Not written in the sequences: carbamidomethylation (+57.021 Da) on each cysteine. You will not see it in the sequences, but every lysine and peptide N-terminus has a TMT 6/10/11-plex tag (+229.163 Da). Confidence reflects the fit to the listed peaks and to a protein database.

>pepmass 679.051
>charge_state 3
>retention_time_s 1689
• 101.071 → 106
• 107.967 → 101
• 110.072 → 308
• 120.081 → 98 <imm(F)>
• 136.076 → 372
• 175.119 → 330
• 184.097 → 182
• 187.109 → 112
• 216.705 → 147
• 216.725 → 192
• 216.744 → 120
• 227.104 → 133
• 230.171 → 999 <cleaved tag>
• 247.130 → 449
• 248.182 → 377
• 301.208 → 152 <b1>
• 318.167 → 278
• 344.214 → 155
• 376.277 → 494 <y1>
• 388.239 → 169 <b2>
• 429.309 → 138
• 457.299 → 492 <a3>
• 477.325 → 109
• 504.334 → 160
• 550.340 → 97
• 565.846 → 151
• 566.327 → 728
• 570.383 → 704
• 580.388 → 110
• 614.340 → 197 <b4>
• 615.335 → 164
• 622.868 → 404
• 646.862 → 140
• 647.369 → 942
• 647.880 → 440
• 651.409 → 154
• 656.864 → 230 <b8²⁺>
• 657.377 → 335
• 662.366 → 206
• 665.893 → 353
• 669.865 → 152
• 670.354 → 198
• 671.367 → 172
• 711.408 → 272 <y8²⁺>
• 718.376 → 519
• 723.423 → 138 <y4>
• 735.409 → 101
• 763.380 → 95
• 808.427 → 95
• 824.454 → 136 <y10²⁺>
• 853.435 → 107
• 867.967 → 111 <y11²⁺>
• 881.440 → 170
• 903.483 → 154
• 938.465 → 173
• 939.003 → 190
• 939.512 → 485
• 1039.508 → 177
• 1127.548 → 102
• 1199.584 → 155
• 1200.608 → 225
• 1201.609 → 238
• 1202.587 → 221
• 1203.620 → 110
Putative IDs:
#1 ASPEPEKDFAEK - high
Elemental formula: C83[13C]12H150N17[15N]3O28 | Theoretical neutral mass: 2034.1242 Da | Bonds covered: 5 of 11 | Precursor neutral mass: 2034.131 Da | Order not shown by the fragments: P3-E4, P5-D8, F9-E11

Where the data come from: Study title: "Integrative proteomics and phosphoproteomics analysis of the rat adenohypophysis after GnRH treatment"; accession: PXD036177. Species sampled: Rattus norvegicus. enzyme=trypsin. Instrument: Q Exactive HF; fragmentation: HCD.